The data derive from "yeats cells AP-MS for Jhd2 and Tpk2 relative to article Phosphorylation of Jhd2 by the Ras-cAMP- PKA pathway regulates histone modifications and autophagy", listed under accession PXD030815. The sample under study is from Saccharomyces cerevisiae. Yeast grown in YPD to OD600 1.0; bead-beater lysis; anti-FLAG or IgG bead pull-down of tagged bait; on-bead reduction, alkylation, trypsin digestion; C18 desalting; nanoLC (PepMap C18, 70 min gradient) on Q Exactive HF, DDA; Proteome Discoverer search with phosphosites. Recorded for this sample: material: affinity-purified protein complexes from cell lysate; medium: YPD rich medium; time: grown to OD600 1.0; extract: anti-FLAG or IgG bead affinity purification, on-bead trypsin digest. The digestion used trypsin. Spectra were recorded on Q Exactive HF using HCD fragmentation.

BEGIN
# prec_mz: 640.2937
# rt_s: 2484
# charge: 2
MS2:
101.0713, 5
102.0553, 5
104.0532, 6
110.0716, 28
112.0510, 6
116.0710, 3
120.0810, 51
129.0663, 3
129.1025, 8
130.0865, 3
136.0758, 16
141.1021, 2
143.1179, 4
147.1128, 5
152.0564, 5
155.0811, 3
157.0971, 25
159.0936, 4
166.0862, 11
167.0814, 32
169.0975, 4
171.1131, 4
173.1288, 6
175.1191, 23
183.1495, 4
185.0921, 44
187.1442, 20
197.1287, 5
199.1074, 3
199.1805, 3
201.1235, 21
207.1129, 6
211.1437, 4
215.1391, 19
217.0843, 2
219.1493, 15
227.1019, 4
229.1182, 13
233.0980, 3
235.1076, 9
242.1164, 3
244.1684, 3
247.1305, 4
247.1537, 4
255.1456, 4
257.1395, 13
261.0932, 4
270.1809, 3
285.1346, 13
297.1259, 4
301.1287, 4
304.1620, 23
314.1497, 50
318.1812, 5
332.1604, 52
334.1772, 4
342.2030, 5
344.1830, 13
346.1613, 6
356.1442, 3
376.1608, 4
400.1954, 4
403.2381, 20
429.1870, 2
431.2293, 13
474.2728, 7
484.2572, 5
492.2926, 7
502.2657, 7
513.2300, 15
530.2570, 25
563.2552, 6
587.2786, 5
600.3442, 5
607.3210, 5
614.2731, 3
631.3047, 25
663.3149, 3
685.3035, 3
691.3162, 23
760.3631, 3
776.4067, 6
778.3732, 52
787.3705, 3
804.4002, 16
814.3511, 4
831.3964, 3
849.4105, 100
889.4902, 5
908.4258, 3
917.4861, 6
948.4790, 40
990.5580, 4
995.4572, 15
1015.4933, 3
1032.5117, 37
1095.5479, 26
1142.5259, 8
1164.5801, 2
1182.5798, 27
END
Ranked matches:
1. HFSWDDFVAR - tentative
Observed mass: 1278.573 Da
Ions assigned:
110.0716  Imm-H
120.0810  Imm-F
159.0936  Imm-W
175.1191  y1+
257.1395  a2+
285.1346  b2+
304.1620  y5++
492.2926  y4+
563.2552  y9-NH3++
607.3210  y5+
908.4258  y7+
995.4572  y8+
1142.5259  y9+